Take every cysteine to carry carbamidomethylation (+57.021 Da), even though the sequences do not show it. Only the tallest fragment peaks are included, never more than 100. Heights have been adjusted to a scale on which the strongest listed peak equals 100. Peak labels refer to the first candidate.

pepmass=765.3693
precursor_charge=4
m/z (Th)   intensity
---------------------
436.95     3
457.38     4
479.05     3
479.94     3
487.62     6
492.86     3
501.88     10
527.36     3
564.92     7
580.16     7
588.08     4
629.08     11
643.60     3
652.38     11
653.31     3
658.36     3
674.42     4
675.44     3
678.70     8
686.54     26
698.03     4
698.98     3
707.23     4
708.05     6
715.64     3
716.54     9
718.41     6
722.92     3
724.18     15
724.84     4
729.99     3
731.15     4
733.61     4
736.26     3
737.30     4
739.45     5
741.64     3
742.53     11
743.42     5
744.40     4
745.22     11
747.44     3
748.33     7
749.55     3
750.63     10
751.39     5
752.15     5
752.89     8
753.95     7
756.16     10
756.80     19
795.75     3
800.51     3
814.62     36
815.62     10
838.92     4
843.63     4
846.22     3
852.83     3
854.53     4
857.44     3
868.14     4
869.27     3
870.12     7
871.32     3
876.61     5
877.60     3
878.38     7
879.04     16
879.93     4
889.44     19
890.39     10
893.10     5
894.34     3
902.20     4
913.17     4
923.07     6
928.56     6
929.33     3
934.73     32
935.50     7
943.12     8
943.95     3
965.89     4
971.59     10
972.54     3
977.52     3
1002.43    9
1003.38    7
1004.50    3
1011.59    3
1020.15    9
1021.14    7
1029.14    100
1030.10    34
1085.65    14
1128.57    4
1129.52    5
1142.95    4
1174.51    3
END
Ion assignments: y4 457.38, b9 2+ 501.88, b5 527.36, y12 2+ or y18 3+ 629.08, b12 2+ 652.38, b6 674.42, y13 2+ 678.70, y20 3+ 686.54, b13 2+ 716.54, y7 or y14 2+ 742.53, y16 2+ 814.62, y8 857.44, b8 889.44, b8 M+1 890.39, y27 3+ 934.73, y19 2+ or b28 3+ 971.59, b9 1002.43, b9 M+1 1003.38, y20-H2O 2+ 1020.15, y20 2+ 1029.14, y21 2+ 1085.65, y11 1128.57, b11 1174.51
Ranked matches:
- KEPGDFTNIN(deam)GEQSGQVKPSSDGIDNPVK | 95%
Modified residues: deamidation on N10
Calculated mass: 3057.4527 Da
Mass error: -1.5 ppm
Cleavages seen: 12 of 28
Order not fixed by the main ion series: K1-E2, P3-D5, T7-N8, N10-G11, S14-Q16, V17-K18, P19-S21, D22-D25, N26-K29

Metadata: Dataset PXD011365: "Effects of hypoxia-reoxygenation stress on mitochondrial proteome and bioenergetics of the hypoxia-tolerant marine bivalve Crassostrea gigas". This one is from Magallana gigas. Sample details: material: gill mitochondria; extract: phosphoprotein-enriched mitochondrial proteins. Proteolysis: trypsin. Fragment masses are of low resolution, good to about 0.5 m/z.